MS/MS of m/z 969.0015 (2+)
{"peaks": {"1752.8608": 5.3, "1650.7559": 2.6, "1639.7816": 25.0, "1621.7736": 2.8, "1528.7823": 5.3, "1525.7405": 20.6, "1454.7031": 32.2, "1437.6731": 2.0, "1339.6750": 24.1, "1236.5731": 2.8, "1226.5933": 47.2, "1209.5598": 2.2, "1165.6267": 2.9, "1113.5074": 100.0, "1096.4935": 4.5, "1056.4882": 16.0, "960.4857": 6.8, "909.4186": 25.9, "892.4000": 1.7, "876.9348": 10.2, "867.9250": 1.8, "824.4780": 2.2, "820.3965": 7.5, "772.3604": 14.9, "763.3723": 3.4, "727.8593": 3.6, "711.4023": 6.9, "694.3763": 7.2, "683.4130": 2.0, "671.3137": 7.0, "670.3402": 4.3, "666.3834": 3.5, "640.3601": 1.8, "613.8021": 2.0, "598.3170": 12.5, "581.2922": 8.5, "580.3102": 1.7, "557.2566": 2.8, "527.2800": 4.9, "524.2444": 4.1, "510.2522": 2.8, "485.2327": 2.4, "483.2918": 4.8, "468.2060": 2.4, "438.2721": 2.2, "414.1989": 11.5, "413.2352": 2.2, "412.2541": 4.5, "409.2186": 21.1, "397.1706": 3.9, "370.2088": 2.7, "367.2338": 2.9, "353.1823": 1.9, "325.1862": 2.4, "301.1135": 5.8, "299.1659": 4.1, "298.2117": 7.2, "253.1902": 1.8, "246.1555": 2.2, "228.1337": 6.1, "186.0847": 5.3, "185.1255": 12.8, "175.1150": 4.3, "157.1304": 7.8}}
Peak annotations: 185.1255 b2; 186.0847 internal-NA; 228.1337 internal-LN; 246.1555 y2; 298.2117 b3; 301.1135 internal-NAD; 409.2186 y3; 412.2541 b4; 413.2352 internal-ADLI; 414.1989 internal-LNAD; 483.2918 b5; 524.2444 y4; 557.2566 y9^2; 580.3102 b6-18; 581.2922 b6-17; 598.3170 b6; 613.8021 y10^2; 670.3402 y11^2; 671.3137 y5; 694.3763 b7-17; 711.4023 b7; 727.8593 y12^2; 763.3723 y13^2; 772.3604 y6; 820.3965 y14^2; 824.4780 b8; 867.9250 y15-18^2; 876.9348 y15^2; 892.4000 y7-17; 909.4186 y7; 960.4857 parent-17^2; 1056.4882 y8; 1113.5074 y9; 1165.6267 b11; 1209.5598 y10-17; 1226.5933 y10; 1339.6750 y11; 1437.6731 y12-17; 1454.7031 y12; 1525.7405 y13; 1528.7823 b14; 1621.7736 y14-18; 1639.7816 y14; 1752.8608 y15
Match: ALLNADLIGFHTFDYAR (0.99)
Modified residues: none
Molecular formula: C90H133N23O25
Theoretical neutral mass: 1935.9843 Da
Precursor error: +2.1 ppm
Intensity explained: 89%
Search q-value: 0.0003
Taxon: Arabidopsis thaliana

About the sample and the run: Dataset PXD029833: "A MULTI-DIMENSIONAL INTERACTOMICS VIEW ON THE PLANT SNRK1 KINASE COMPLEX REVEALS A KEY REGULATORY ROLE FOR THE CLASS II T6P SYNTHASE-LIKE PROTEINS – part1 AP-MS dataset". Source organism: Arabidopsis thaliana. Cleaved with trypsin.